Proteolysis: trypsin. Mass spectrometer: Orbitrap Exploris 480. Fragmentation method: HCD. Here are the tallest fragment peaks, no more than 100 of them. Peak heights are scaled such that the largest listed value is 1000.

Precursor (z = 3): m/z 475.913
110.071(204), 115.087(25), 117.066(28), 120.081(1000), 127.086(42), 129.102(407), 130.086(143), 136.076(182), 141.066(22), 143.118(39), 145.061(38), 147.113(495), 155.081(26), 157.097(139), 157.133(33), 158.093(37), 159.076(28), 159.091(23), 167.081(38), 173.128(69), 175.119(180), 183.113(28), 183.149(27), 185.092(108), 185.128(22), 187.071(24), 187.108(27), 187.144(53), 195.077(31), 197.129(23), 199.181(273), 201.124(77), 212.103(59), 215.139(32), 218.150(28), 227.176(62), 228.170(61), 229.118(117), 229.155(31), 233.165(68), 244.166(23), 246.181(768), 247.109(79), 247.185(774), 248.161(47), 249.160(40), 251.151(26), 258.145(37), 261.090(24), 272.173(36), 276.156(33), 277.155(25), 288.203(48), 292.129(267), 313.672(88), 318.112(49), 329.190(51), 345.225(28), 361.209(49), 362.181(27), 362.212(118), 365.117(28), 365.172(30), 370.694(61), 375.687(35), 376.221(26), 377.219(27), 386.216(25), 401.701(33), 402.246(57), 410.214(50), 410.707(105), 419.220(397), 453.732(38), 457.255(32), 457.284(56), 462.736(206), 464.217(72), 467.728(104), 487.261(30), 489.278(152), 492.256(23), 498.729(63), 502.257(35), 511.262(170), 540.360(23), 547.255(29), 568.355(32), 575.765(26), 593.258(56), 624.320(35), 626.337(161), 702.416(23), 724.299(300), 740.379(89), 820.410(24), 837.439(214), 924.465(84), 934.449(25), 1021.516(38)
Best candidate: SGFIPSPNHSGGLR, 99%
Modifications: none
Elemental formula: C62H96N20O19
Calculated monoisotopic mass: 1424.7161 Da
Backbone bonds with an ion: 12 of 13
Measured neutral mass: 1424.717 Da
Specificity: one end was not made by the enzyme
Residues the ladder does not order: S1-G2
Fragment matches: 120.081 = immonium F, 419.220 = y8 2+, 292.129 = b3, 837.439 = y8, 462.736 = y9 2+, 110.071 = immonium H, 175.119 = y1, 511.262 = y10 2+, 626.337 = y6, 489.278 = y5, 410.707 = y8-NH3 2+, 740.379 = y7, 313.672 = y6 2+, 924.465 = y9, 370.694 = y7 2+, 402.246 = y4, 410.214 = y8-H2O 2+, 288.203 = y2, 145.061 = b2, 453.732 = y9-H2O 2+, 1021.516 = y10, 158.093 = y1-NH3, 117.066 = a2, 345.225 = y3, 362.181 = y7-NH3 2+, 820.410 = y8-NH3